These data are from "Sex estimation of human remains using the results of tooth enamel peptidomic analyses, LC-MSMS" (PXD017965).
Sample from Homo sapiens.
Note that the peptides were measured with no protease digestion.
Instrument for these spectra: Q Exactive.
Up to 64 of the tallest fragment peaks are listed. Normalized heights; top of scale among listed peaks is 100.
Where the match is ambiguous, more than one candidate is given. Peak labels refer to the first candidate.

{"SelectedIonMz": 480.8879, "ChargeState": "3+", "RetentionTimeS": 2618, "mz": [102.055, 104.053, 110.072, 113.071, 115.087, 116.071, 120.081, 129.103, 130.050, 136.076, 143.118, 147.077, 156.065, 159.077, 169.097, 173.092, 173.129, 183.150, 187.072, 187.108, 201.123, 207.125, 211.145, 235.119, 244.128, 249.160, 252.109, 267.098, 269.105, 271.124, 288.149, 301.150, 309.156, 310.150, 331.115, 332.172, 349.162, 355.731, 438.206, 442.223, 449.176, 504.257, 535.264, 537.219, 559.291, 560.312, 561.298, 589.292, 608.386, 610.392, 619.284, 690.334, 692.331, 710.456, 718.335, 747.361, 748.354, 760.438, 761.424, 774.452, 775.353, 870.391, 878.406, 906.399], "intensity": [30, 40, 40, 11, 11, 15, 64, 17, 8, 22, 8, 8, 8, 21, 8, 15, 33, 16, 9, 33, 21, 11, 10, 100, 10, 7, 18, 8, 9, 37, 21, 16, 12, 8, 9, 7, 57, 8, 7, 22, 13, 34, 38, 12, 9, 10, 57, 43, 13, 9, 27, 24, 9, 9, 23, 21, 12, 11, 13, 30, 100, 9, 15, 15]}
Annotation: y2 at 187.108, y3 at 301.150, y4 at 438.206, y5 at 535.264, b2 at 288.149, b4 at 442.223, b5 at 589.292, b6 at 718.335, b7 at 775.353, b8 at 906.399, y2-H2O at 169.097, b2-NH3 at 271.124, a5 at 561.298, a7 at 747.361, a8 at 878.406, internal PHN at 349.162, imm. E at 102.055, imm. M at 104.053, imm. H at 110.072, imm. F at 120.081
Assignment: MRPGFEGMPHNPA
ID confidence: confident
Lower-ranked matches: none
Modified residues: none | Elemental formula: C62H93N19O17S2 | Precursor error: -1.4 ppm | Bonds covered: 9 of 12 | From protein: Ameloblastin (AMBN, Q9NP70) | Protein positions: 285-297 | Taxon: Homo sapiens | Measured neutral mass: 1439.642 Da | Order not shown by the fragments: M1-R2, P3-G4, P12-A13